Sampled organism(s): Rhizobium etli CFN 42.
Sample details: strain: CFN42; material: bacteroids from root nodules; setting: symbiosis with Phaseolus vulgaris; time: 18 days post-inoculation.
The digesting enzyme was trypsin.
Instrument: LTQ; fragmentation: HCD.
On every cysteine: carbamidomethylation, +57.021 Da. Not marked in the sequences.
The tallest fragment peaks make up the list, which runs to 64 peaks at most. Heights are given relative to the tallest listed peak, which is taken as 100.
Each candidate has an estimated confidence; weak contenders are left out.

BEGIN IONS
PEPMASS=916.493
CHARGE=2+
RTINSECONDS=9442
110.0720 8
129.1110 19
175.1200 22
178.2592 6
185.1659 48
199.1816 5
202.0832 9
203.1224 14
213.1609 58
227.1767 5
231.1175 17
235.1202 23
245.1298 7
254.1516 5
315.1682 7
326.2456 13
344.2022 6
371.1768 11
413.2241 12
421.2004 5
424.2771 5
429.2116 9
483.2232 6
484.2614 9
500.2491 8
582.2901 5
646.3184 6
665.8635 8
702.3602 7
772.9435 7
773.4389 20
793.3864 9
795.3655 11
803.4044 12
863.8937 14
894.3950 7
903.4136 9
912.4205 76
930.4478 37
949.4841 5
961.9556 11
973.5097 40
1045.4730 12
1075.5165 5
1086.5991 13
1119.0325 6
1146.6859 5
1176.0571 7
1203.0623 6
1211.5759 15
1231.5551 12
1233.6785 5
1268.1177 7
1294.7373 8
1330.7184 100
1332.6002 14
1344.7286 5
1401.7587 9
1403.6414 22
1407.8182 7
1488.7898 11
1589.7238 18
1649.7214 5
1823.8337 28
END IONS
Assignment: MVLSAPFIGLTGQSASPR, probability 99%
Modified residues: none
Formula: C81H134N22O24S
Calculated monoisotopic mass: 1830.9662 Da
Intensity explained: 31%
Order not fixed by the main ion series: M1-V2, P6-F7, G9-L10, G12-P17
Fragment ions: y1 175.1200, y7 702.3602, y8 803.4044, y10 973.5097, y11 1086.5991, y13 1330.7184, y13++ 665.8635, y14 1401.7587, y15 1488.7898, b2 231.1175, b3 344.2022, y5-NH3 500.2491, b4-H2O 413.2241, b5-H2O 484.2614, a2 203.1224
Apparently also in the isolation window: VLIANSNLVPHWATWDHFNELDR (3+), giving b2 213.1609, b3 326.2456, y5 646.3184, y6 793.3864, y7 930.4478, y8 1045.4730, y9 1231.5551, y10 1332.6002, y11 1403.6414, y12 1589.7238, y14 1823.8337